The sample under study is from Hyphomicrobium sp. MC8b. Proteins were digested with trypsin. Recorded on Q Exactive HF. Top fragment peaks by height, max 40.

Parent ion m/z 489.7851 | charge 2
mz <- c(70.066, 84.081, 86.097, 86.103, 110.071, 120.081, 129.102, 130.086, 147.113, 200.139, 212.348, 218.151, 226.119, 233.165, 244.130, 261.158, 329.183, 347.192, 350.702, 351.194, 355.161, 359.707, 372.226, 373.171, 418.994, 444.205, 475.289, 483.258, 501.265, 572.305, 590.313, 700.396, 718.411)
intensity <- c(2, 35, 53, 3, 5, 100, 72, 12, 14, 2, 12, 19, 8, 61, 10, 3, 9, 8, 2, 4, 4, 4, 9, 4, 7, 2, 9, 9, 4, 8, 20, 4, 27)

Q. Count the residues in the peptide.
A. Residues: 8.

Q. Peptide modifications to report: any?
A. No, none to report.

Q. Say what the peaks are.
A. y1 at 147.113 | y2 at 218.151 | y3 at 347.192 | y4 at 475.289 | y5 at 590.313 | y6 at 718.411 | y6^2 at 359.707 | b2 at 261.158 | y1-H2O at 129.102 | y1-NH3 at 130.086 | y2-H2O at 200.139 | y3-H2O at 329.183 | y5-H2O at 572.305 | y6-H2O at 700.396 | y6-H2O^2 at 350.702 | y6-NH3^2 at 351.194 | b3-NH3 at 372.226 | b4-NH3^2 at 244.130 | a2 at 233.165 | int. DKE-H2O at 355.161 | int. DKE at 373.171 | int. DKEA at 444.205 | int. KDKE at 501.265 | imm(K-NH3) at 84.081 | imm(L/I) at 86.097 | imm(F) at 120.081

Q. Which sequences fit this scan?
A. FIKDKEAK
Confidence: firm, 99%

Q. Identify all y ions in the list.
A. y1, y2, y3, y4, y5 and y6.

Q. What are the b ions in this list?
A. b2.

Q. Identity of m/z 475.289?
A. The ion y4 accounts for m/z 475.289: the last 4 residues (KEAK), charge 1+.

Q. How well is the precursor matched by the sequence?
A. The m/z calculates to 489.7846, so the error is +1.1 ppm.